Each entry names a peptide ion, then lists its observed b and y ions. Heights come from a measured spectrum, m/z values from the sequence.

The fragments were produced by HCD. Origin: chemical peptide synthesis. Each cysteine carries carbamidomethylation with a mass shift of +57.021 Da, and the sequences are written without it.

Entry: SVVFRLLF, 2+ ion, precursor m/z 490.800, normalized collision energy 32
166.086	11	y1
187.108	24	b2
279.170	2	y2
286.176	3	b3
548.355	8	y4
589.346	5	b5
695.424	47	y5
702.430	9	b6
794.492	100	y6
815.514	5	b7

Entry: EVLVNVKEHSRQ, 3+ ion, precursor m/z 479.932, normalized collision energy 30
147.076	21	y1
229.118	12	b2
264.138	3	y4^2+
303.178	2	y2
342.202	3	b3
390.210	9	y3
392.707	17	y6^2+
442.241	19	y7^2+
499.262	100	y8^2+
527.268	14	y4
548.797	76	y9^2+
605.339	83	y10^2+
646.359	5	b11^2+
654.873	7	y11^2+
656.311	19	y5
784.406	16	y6
883.474	5	y7
997.517	4	y8

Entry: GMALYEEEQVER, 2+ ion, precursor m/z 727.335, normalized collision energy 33
175.119	16	y1
189.069	47	b2
260.106	82	b3
304.162	11	y2
373.190	10	b4
403.230	9	y3
531.289	14	y4
536.254	2	b5
541.243	3	y8^2+
660.331	20	y5
789.374	39	y6
918.416	66	y7
1081.480	100	y8
1194.564	20	y9
1265.601	11	y10

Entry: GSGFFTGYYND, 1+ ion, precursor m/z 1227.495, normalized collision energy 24
248.088	10	y2
349.151	4	b4
411.151	22	y3
496.219	9	b5
574.214	13	y4
597.267	29	b6
631.236	29	y5
654.288	18	b7
732.284	93	y6
817.352	100	b8
879.352	45	y7
980.415	74	b9
1026.420	7	y8
1083.442	13	y9
1094.458	31	b10

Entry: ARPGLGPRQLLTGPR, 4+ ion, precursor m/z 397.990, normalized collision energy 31
136.589	2	y2^2+
165.100	1	y3^2+
175.119	13	y1
215.624	3	y4^2+
228.146	8	b2
248.156	3	b5^2+
269.165	1	b8^3+
272.172	14	y2
276.666	7	b6^2+
311.851	1	b9^3+
329.193	26	y3
382.220	12	b4
403.243	31	b8^2+
420.923	2	b12^3+
430.241	93	y4
467.272	100	b9^2+
495.304	5	b5
519.314	4	y9^2+
523.815	85	b10^2+
543.325	5	y5
547.825	4	y10^2+
552.325	4	b6
580.357	13	b11^2+
805.479	1	b8

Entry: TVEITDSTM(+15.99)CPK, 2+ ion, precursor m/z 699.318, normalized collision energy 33
147.113	7	y1
201.123	100	b2
244.166	19	y2
330.166	77	b3
404.196	18	y3
443.250	4	b4
478.197	2	y8^2+
544.298	3	b5
551.232	8	y4
652.279	12	y5
739.311	32	y6
854.338	35	y7
955.386	78	y8
1068.470	30	y9
1197.513	40	y10

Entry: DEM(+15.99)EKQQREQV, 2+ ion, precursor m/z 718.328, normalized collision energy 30
245.077	22	b2
246.145	11	y2
375.187	6	y3
392.112	28	b3
458.254	17	y7^2+
521.155	22	b4
522.775	17	y8^2+
531.289	33	y4
595.759	22	b9^2+
596.293	89	y9^2+
659.347	50	y5
659.788	72	b10^2+
660.814	78	y10^2+
777.308	17	b6
787.406	100	y6
905.367	6	b7
915.501	44	y7
1044.543	28	y8
1061.468	6	b8
1191.579	11	y9

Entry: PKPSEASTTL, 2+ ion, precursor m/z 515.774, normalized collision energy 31
132.102	61	y1
226.155	87	b2
233.150	100	y2
305.663	10	b6^2+
539.282	9	b5
610.320	25	b6
697.352	21	b7
798.399	51	b8
805.394	22	y8
899.447	36	b9

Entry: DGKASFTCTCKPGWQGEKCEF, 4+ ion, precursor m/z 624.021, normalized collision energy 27
166.086	95	y1
173.056	3	b2
295.129	3	y2
301.151	10	b3
303.648	3	b6^2+
354.172	38	b7^2+
372.188	12	b4
434.187	5	b8^2+
449.192	7	y7^2+
455.159	10	y3
459.220	26	b5
532.903	4	b14^3+
542.906	7	y13^3+
575.589	8	b15^3+
583.254	17	y4
596.250	24	y14^3+
606.288	95	b6
619.269	8	y10^2+
628.774	4	b11^2+
705.811	12	b13^2+
707.336	47	b7
712.297	9	y5
733.652	8	b19^3+
763.332	52	y12^2+
776.666	36	b20^3+
798.850	21	b14^2+
813.856	100	y13^2+
862.880	5	b15^2+
867.367	10	b8
893.871	51	y14^2+
897.377	5	y7
944.395	10	y15^2+
955.912	7	b17^2+
1237.531	13	y10

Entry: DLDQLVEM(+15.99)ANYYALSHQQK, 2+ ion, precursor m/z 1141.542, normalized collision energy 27
229.118	22	b2
275.171	4	y2
344.145	20	b3
403.230	11	y3
472.204	60	b4
540.289	47	y4
585.288	93	b5
627.321	64	y5
684.356	51	b6
740.405	40	y6
799.867	9	y13^2+
811.442	47	y7
813.399	22	b7
849.401	20	y14^2+
905.943	36	y15^2+
960.434	9	b8
969.973	24	y16^2+
974.505	44	y8
1027.486	42	y17^2+
1031.471	20	b9
1084.028	9	y18^2+
1137.569	27	y9
1145.514	9	b10
1251.612	56	y10
1308.578	27	b11
1322.649	51	y11
1469.684	42	y12
1471.641	9	b12
1598.727	100	y13
1697.795	56	y14
1879.853	7	b16

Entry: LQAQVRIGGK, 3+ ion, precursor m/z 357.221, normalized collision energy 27
147.113	6	y1
204.134	5	y2
242.150	12	b2
261.156	9	y3
265.674	2	y5^2+
315.208	4	y6^2+
374.240	5	y4
379.238	11	y7^2+
414.756	100	y8^2+
478.785	21	y9^2+
530.341	15	y5
629.409	32	y6
757.468	14	y7
828.505	5	y8

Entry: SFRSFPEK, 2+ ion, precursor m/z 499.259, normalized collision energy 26
147.113	49	y1
235.108	1	b2
276.155	3	y2
313.158	3	b5^2+
361.685	22	b6^2+
373.208	28	y3
391.209	6	b3
426.206	7	b7^2+
455.743	1	y7^2+
478.241	5	b4
520.277	1	y4
607.309	6	y5
625.309	65	b5
722.362	3	b6
763.410	3	y6
851.405	100	b7